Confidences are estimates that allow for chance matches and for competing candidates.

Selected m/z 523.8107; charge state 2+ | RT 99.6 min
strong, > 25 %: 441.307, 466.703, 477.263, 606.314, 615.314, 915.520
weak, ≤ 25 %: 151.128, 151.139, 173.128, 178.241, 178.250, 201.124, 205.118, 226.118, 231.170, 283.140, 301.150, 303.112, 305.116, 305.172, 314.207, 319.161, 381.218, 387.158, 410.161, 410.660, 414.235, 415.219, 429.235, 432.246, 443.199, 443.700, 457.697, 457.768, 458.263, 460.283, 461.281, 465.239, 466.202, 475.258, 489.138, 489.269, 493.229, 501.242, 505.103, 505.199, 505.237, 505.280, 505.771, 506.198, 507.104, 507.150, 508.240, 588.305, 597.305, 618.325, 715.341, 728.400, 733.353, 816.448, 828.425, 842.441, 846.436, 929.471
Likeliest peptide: TYLDIPLVI
Est. probability: 0.99
Mods: none
Calculated monoisotopic mass: 1045.6059 Da
Explained intensity: 43%
Bond coverage: 4 of 8
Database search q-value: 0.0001
Source protein: Ubiquitin carboxyl-terminal hydrolase 47 (USP47, Q96K76)
Taxon: Homo sapiens
Assignments: 231.17 = y2, 441.31 = y4, 493.23 = b4, 606.31 = b5, 816.45 = b7, 915.52 = b8, 588.31 = b5-18
Probably co-isolated: SIIDWLNSV, charge 2, m/z 523.78; its peaks: 201.12 = b2, 205.12 = y2, 314.21 = b3, 319.16 = y3, 429.24 = b4, 432.25 = y4, 615.31 = b5, 618.33 = y5, 728.40 = b6, 733.35 = y6, 842.44 = b7, 846.44 = y7, 929.47 = b8

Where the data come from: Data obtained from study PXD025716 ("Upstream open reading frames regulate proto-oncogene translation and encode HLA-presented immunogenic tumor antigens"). Organism: Homo sapiens. The sample: material: CD34-enriched hematopoietic progenitor cells from mobilized blood; clinical group: benign (no hematological malignancy); extract: HLA class I peptides (W6/32 immunoaffinity); method: nano-LC-MS/MS, Orbitrap Fusion Lumos, CID, positive. Prep note: protease digestion skipped. Fragmentation mode: CID.